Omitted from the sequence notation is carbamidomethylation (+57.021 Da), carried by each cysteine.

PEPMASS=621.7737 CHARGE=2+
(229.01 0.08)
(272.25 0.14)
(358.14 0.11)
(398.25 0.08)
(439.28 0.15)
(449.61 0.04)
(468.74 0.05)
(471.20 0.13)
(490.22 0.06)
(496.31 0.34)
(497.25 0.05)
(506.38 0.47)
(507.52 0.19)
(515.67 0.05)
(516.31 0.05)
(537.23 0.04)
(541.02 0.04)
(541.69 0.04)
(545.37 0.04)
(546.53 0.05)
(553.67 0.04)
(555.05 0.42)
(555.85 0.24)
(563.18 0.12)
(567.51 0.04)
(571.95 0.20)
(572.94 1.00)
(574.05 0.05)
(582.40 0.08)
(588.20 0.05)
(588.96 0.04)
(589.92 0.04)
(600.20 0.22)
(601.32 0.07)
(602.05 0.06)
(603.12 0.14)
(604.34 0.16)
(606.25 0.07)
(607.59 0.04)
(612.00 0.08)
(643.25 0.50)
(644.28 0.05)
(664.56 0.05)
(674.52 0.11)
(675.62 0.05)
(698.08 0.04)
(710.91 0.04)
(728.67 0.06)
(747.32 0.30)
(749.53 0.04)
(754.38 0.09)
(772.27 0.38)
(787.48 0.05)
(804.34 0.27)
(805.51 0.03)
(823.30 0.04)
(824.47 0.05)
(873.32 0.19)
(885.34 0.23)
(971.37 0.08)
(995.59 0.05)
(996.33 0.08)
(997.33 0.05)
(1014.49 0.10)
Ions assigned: b2 at 229.01; y2 at 272.25; b3 at 358.14; y4-H3PO4 at 398.25; y3 at 439.28; b4 at 471.20; y4 at 496.31; y4 13C at 497.25; y5-H3PO4 at 545.37; parent-H3PO4++ at 572.94; b5 at 600.20; b5 13C at 601.32; y5 at 643.25; y5 13C at 644.28; b6 at 747.32; y6 at 772.27; y7-H3PO4 at 787.48; b7 at 804.34; b7 13C at 805.51; b8-H3PO4 at 873.32; y7 at 885.34; b8 at 971.37; y8-H2O at 996.33; y8 at 1014.49
Candidate: DLELEFGS(ph)PR (confidence 99%)
Mods: phosphorylation on S8; Calculated mass: 1241.5329 Da; Mass error: -0.1 ppm; Matched intensity: 57%; Bond coverage: 7 of 9; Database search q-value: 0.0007

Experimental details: Species: Arabidopsis thaliana. Sample conditions: material: guard cell protoplasts; extract: phosphopeptides (HAMMOC enrichment). Protease used: trypsin. MS/MS acquired on LTQ Orbitrap. Fragment masses are of low resolution, good to about 0.5 m/z.